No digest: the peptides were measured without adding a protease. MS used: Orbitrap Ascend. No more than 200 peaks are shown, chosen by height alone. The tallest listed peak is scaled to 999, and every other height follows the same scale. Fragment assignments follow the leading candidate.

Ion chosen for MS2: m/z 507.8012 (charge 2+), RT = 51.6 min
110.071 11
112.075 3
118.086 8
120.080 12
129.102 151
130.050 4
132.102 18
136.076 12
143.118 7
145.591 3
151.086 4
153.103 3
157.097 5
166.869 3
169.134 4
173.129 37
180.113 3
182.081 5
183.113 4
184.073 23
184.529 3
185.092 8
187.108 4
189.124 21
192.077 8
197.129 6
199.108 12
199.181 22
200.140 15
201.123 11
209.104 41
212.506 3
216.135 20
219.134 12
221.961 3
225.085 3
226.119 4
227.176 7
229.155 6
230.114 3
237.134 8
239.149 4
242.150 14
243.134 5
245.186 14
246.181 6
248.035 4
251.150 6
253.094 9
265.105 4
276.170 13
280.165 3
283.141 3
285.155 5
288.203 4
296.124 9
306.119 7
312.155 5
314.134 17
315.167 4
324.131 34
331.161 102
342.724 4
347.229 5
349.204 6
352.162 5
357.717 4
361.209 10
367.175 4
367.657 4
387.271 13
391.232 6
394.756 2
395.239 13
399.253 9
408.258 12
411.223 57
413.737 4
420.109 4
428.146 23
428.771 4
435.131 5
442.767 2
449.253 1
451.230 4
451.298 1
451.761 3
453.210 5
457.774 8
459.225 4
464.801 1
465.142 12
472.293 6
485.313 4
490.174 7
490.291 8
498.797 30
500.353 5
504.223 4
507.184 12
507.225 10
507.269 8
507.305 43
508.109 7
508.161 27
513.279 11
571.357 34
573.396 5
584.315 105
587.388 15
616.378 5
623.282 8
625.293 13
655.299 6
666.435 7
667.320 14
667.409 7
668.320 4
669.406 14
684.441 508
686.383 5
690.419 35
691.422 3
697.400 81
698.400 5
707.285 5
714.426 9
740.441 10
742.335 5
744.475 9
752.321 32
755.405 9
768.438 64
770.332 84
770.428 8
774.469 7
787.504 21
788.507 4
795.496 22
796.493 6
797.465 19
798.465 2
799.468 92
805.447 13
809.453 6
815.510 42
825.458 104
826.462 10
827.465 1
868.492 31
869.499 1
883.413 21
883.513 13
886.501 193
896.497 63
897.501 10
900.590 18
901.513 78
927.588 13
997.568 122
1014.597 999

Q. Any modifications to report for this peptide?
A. No, none.

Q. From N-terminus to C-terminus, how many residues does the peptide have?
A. 9 amino acid residues.

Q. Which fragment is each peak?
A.
ion	m/z
y1	132.10
y2	288.20
y3	387.27
y4	500.35
y5	587.39
y6	684.44
y6^2	342.72
y7	799.47
y8	886.50
b2	216.14
b3	331.16
y6-H2O	666.44
y6-NH3	667.41
y7-H2O^2	391.23
y8-H2O	868.49
b2-NH3	199.11
b3-NH3	314.13
precursor-H2O^2	498.80
precursor	1014.60
y8-H2O iso1	869.50

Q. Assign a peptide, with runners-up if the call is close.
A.
1) KSDPSIVRL	99%

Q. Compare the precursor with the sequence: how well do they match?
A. +0.9 ppm, based on a calculated m/z of 507.8007.

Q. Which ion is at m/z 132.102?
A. Ion: y1. m/z: 132.102. Corresponds to the last residue (L), charge 1+.

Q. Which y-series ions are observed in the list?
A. y1, y2, y3, y4, y5, y6, y7 and y8.